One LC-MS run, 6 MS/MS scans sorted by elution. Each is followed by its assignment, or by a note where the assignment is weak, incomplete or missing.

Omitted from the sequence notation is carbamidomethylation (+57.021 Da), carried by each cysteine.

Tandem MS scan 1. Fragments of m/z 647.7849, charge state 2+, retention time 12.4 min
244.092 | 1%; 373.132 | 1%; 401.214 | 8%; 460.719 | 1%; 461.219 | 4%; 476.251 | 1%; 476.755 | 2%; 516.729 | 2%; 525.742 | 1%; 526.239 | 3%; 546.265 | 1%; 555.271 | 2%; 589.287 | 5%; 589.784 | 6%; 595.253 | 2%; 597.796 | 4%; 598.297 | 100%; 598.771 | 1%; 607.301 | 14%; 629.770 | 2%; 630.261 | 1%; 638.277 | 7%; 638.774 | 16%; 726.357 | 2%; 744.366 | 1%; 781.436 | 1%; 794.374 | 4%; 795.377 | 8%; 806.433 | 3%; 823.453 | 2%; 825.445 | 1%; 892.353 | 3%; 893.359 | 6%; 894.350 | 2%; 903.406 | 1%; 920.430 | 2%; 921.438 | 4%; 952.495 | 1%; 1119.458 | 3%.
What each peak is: 401.214 y3
First choice: AQNEKGVS[Phospho]EPR
Confidence in the match: tentative

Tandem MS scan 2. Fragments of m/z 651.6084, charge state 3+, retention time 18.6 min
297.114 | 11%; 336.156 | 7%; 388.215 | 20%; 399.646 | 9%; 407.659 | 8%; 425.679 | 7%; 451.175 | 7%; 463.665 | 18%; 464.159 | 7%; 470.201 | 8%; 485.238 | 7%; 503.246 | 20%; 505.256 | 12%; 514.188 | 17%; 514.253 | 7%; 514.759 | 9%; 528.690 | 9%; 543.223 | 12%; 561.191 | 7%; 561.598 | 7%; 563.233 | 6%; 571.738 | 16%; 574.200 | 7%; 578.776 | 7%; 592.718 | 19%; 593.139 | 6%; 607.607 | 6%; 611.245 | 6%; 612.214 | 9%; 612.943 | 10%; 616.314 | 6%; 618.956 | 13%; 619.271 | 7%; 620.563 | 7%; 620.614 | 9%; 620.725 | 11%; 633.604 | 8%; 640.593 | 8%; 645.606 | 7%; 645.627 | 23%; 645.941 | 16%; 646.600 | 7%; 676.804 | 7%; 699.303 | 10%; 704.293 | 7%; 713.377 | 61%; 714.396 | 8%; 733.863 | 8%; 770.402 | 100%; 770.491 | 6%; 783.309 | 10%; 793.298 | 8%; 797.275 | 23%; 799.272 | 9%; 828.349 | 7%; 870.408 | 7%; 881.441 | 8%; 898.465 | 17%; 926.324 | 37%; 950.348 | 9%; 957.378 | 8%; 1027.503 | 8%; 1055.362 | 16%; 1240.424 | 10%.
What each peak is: 388.215 y4 | 503.246 y5 | 713.377 y7 | 770.402 y8 | 898.465 y9 | 1027.503 y10 | 514.253 y10^2 | 578.776 y11^2 | 797.275 b8 | 926.324 b9 | 463.665 b9^2 | 1055.362 b10 | 1240.424 b12 | 620.725 b12^2 | 783.309 b15^2 | 485.238 y5-H2O | 881.441 y9-NH3 | 505.256 y10-H2O^2 | 870.408 y18-H3PO4^2 | 699.303 b8-H3PO4 | 828.349 b9-H3PO4 | 957.378 b10-H3PO4 | 543.223 b11-H3PO4^2 | 571.738 b12-H3PO4^2 | 612.214 b12-NH3^2 | 676.804 b14-H3PO4^2 | 618.956 prec-H3PO4^3 | 645.606 prec-H2O^3 | 645.941 prec-NH3^3
First choice: DGSNKS[Phospho]GAEEQGPIDGPSK
Confidence in the match: tentative
Other possibilities: DGS[Phospho]NKSGAEEQGPIDGPSK (tentative)
The site of the modification is ambiguous.

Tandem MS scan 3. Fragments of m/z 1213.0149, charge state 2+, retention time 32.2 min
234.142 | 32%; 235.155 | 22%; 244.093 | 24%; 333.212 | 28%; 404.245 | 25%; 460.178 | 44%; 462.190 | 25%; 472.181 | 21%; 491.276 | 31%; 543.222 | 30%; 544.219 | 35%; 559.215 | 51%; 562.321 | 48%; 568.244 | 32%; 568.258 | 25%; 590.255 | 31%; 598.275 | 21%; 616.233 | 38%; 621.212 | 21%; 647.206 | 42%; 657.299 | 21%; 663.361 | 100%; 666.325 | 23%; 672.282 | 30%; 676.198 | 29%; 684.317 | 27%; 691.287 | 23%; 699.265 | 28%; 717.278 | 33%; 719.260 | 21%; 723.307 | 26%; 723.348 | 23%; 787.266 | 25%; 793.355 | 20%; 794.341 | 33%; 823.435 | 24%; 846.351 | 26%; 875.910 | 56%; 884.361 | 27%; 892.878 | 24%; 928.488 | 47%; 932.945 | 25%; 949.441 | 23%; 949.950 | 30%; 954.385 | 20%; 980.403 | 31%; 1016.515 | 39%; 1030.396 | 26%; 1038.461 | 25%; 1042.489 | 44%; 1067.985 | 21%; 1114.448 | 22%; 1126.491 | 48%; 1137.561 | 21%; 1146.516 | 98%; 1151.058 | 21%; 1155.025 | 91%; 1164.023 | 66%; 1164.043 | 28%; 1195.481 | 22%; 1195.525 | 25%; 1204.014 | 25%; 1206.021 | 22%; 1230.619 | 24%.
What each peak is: 234.142 y2 | 333.212 y3 | 404.245 y4 | 491.276 y5 | 562.321 y6 | 663.361 y7 | 928.488 y9 | 1230.619 y12 | 666.325 y13^2 | 723.348 y14^2 | 875.910 y17^2 | 949.441 y18^2 | 1042.489 y20^2 | 244.093 b3-H3PO4 | 1164.023 prec-H3PO4^2 | 1204.014 prec-H2O^2 | 949.950 y18^2+i
First choice: S[Phospho]SSADFGTFNTSQSHQTASAVSK
Confidence in the match: leaning
Other possibilities: SSS[Phospho]ADFGTFNTSQSHQTASAVSK (doubtful); SS[Phospho]SADFGTFNTSQSHQTASAVSK (doubtful)
The site of the modification is ambiguous.

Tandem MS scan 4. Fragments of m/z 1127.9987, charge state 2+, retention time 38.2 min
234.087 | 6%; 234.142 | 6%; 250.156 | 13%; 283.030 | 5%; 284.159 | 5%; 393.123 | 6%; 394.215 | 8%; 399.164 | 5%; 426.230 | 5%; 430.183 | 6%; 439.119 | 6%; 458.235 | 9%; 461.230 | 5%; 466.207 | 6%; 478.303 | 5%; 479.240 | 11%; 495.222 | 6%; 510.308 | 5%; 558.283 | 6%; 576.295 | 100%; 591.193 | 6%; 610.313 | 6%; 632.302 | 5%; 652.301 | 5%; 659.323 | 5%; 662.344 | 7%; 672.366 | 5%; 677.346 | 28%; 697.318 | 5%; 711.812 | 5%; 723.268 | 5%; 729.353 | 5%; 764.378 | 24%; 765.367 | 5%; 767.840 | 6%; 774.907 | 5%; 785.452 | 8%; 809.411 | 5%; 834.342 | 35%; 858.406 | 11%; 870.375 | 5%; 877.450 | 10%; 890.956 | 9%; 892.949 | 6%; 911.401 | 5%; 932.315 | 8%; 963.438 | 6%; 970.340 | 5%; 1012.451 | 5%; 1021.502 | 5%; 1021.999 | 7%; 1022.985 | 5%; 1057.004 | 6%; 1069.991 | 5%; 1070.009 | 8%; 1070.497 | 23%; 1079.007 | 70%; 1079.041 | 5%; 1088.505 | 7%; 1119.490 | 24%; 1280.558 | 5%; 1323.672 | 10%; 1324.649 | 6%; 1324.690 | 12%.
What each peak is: 234.142 y2 | 479.240 y5 | 576.295 y6 | 677.346 y7 | 764.378 y8 | 877.450 y9 | 1323.672 y13 | 662.344 y13^2 | 774.907 y15^2 | 858.406 y16^2 | 1070.497 y19^2 | 932.315 b7 | 461.230 y5-H2O | 558.283 y6-H2O | 659.323 y7-H2O | 809.411 y16-H3PO4^2 | 890.956 y17-H3PO4^2 | 1021.502 y19-H3PO4^2 | 834.342 b7-H3PO4 | 1280.558 b11-H3PO4 | 697.318 b12-H3PO4^2 | 1079.007 prec-H3PO4^2 | 1119.490 prec-NH3^2 | 284.159 internal PSV | 672.366 internal PKPSVY | 1021.999 y19-H3PO4^2+i
First choice: DTCYS[Phospho]PKPSVYLSTPSSASK
Confidence in the match: confident

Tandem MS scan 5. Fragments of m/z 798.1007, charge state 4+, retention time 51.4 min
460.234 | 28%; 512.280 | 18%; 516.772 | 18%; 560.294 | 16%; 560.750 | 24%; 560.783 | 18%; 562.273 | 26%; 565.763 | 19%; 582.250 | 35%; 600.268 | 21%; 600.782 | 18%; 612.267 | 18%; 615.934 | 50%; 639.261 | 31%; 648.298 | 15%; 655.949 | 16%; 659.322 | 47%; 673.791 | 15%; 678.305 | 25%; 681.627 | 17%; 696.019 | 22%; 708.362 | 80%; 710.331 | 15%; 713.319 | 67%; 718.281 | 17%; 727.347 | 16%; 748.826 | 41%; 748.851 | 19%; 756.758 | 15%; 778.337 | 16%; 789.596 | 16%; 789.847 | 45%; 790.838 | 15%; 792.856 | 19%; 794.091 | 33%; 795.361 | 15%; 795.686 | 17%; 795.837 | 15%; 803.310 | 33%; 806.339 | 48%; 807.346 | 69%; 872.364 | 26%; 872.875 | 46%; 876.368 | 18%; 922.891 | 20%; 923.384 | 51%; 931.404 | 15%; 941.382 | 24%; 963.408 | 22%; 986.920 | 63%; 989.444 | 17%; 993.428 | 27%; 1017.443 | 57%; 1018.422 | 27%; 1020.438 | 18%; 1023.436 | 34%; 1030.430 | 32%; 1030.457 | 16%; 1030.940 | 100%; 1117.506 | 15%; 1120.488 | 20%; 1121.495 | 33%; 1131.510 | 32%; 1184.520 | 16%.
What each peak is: 562.273 y4 | 659.322 y5 | 876.368 y7 | 1023.436 y8 | 1120.488 y9 | 560.750 y9^2 | 713.319 y12^2 | 748.851 y13^2 | 872.364 y15^2 | 922.891 y16^2 | 986.920 y18^2 | 1030.430 y19^2 | 795.361 y22^3 | 806.339 b7 | 1017.443 b9 | 565.763 b10^2 | 708.362 b7-H3PO4 | 460.234 b9-H3PO4^2 | 516.772 b10-H3PO4^2 | 560.294 b11-H3PO4^2 | 600.268 b11-H2O^2 | 989.444 a9
First choice: TLS[Phospho]THSVPNISGATCSAFASPFGCPYSHR
Confidence in the match: doubtful
Other possibilities: TLSTHS[Phospho]VPNISGATCSAFASPFGCPYSHR (doubtful); T[Phospho]LSTHSVPNISGATCSAFASPFGCPYSHR (doubtful); TLST[Phospho]HSVPNISGATCSAFASPFGCPYSHR (doubtful)
The site of the modification is ambiguous.

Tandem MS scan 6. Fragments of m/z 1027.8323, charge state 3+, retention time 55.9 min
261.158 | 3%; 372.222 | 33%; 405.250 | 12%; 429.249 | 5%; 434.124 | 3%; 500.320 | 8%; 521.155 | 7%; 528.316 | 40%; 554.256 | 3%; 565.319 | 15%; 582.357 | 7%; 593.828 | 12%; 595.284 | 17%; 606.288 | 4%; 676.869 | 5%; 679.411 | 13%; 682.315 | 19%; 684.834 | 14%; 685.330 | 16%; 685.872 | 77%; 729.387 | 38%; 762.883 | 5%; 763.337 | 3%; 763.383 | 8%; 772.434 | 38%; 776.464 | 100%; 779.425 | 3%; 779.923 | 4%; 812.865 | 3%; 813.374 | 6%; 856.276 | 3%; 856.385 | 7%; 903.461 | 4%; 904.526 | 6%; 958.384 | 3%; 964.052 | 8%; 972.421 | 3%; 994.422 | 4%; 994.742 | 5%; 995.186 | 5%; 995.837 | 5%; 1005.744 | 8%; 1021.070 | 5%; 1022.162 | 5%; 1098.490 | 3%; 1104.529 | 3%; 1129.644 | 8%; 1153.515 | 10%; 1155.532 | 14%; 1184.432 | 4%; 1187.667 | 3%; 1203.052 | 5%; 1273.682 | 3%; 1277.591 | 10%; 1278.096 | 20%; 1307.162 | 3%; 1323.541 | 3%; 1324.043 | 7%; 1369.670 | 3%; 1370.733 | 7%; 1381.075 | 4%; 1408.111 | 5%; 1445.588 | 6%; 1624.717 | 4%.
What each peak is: 372.222 y3 | 582.357 y5 | 679.411 y6 | 776.464 y7 | 904.526 y8 | 565.319 y10^2 | 593.828 y11^2 | 1273.682 y12 | 1370.733 y13 | 685.872 y13^2 | 729.387 y14^2 | 1155.532 y22^2 | 1277.591 y24^2 | 261.158 b2 | 429.249 b4 | 528.316 b5 | 772.434 b7 | 1624.717 b15 | 676.869 y13-H2O^2 | 1098.490 y21-NH3^2 | 500.320 a5 | 1022.162 prec-NH3^3 | 405.250 internal PPPL | 595.284 internal PSGPQQ | 1278.096 y24^2+i
First choice: LFAPVPFPSGS[Phospho]TEDVSPSGPQQPPPLPQK
Confidence in the match: tentative
Other possibilities: LFAPVPFPS[Phospho]GSTEDVSPSGPQQPPPLPQK (doubtful); LFAPVPFPSGST[Phospho]EDVSPSGPQQPPPLPQK (doubtful)
The site of the modification is ambiguous.

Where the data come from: organism=Homo sapiens. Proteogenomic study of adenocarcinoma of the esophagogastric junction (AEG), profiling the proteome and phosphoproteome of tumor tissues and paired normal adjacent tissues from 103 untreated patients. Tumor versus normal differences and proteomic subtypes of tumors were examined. The proteins underwent trypsin digestion. These spectra were measured on autoflex.